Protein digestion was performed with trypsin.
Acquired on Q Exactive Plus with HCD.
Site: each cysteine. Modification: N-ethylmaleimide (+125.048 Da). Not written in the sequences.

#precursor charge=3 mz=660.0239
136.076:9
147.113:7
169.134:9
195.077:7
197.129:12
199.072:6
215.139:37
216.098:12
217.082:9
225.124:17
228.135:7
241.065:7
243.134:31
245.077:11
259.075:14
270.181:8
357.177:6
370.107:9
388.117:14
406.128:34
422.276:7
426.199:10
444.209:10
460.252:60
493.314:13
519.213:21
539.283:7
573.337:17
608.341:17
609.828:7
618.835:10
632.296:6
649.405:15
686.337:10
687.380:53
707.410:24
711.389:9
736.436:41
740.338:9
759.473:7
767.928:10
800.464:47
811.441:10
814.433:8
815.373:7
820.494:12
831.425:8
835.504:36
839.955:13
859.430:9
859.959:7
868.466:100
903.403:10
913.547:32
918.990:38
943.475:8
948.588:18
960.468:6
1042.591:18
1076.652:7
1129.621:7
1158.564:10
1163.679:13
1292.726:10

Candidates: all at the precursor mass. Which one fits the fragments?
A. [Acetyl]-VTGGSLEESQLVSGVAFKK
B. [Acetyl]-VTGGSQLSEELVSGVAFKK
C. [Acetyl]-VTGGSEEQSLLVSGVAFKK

Answer A: [Acetyl]-VTGGSLEESQLVSGVAFKK. Matching the b and y ions to the spectrum gives 21 for A, 15 for B and 15 for C.

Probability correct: 0.85
Peak assignments:
147.113 → y1
199.072 → internal-ES-H2O
215.139 → a2
216.098 → internal-SQ
217.082 → internal-ES
225.124 → b2-H2O
228.135 → internal-GVA
243.134 → b2
357.177 → b4
422.276 → y3
426.199 → b5-H2O
444.209 → b5
493.314 → y4
539.283 → b6-H2O
573.337 → y11-H2O++
649.405 → y6
686.337 → b7
711.389 → y13++
736.436 → y7
767.928 → y14++
811.441 → y15++
815.373 → b8
835.504 → y8
839.955 → y16++
859.959 → y17-NH3++
868.466 → y17++
918.990 → y18++
948.588 → y9
1076.652 → y10
1163.679 → y11
1292.726 → y12